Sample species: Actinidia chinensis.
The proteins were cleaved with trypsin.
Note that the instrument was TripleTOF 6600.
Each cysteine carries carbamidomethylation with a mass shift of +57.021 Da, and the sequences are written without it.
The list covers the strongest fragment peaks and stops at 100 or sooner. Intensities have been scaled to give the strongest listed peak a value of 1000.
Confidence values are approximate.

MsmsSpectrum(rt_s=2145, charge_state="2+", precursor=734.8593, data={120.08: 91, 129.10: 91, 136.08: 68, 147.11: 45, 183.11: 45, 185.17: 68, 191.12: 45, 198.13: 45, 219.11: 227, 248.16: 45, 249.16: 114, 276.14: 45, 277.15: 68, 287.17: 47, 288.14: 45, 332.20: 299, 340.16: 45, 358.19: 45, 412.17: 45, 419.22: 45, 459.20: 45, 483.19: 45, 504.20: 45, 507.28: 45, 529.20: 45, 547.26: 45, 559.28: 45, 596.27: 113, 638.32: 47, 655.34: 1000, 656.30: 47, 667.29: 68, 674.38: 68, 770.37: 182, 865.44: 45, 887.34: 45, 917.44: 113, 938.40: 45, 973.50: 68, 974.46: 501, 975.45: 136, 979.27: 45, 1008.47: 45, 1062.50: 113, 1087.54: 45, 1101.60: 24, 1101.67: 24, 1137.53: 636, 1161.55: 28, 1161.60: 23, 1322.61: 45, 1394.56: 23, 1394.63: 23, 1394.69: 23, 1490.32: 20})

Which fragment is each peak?
y1 = 147.11; y6 = 655.34; y7 = 770.37; y8 = 917.44; y9 = 974.46; y10 = 1137.53; b2 = 219.11; b3 = 332.20; b12 = 1322.61; y1-18 = 129.10; y6-17 = 638.32; a2 = 191.12; int(YGFD) = 483.19; imm F = 120.08

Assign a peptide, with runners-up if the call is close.
  FALYGFDPPQADK: 99%

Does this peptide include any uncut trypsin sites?
None.